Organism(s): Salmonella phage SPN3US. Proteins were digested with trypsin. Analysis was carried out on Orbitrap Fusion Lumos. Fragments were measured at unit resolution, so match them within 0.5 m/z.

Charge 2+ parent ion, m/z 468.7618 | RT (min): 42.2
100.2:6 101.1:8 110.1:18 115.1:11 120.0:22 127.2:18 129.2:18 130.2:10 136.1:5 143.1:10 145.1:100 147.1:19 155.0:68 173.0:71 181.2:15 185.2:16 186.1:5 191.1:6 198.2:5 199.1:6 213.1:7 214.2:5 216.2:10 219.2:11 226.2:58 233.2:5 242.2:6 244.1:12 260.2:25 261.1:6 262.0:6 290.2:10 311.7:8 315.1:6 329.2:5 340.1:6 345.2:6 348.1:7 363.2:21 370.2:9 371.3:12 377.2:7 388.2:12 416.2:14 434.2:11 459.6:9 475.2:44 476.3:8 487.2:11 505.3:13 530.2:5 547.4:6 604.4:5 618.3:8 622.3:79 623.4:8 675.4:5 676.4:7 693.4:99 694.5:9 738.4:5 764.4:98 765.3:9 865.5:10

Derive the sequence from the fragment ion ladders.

Precursor at m/z 468.7618 and 2+, hence neutral mass 935.509 Da.

y-ion series, C-terminus onward, starting at 19.018 (water plus a proton):
y1 147.1: +128.1 = K/Q
y2 260.2: +113.1 = L/I
y3 388.2: +128.0 = K/Q
y4 475.2: +87.0 = S
y5 622.3: +147.1 = F
y6 693.4: +71.1 = A
y7 764.4: +71.0 = A
y8 865.5: +101.1 = T
Remainder from the last y ion to MH+: 71.0 = A

b ions read from the N-terminal end; the starting point is a proton (1.007):
b2 173.0: +172.0 = a gap that fits A + T, or D + G (order open)
b3 244.1: +71.1 = A
b4 315.1: +71.0 = A

The spectrum matches ATAAFSQIK, whose calculated mass is 935.508 Da. Caveat: nothing in these steps tells L from I or K from Q.

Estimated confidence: 99%
Marked peaks:
120.0 → immonium F
145.1 → a(2)
147.1 → y(1)
155.0 → b(2)-H2O
173.0 → b(2)
216.2 → a(3)
226.2 → b(3)-H2O
242.2 → y(2)-H2O
244.1 → b(3)
260.2 → y(2)
311.7 → y(5)++
315.1 → b(4)
370.2 → y(3)-H2O
371.3 → y(3)-NH3
388.2 → y(3)
434.2 → a(5)
459.6 → precursor-H2O++
475.2 → y(4)
476.3 → y(4) 13C
604.4 → y(5)-H2O
622.3 → y(5)
623.4 → y(5) 13C
675.4 → y(6)-H2O
676.4 → y(6)-NH3
693.4 → y(6)
694.5 → y(6) 13C
764.4 → y(7)
765.3 → y(7) 13C
865.5 → y(8)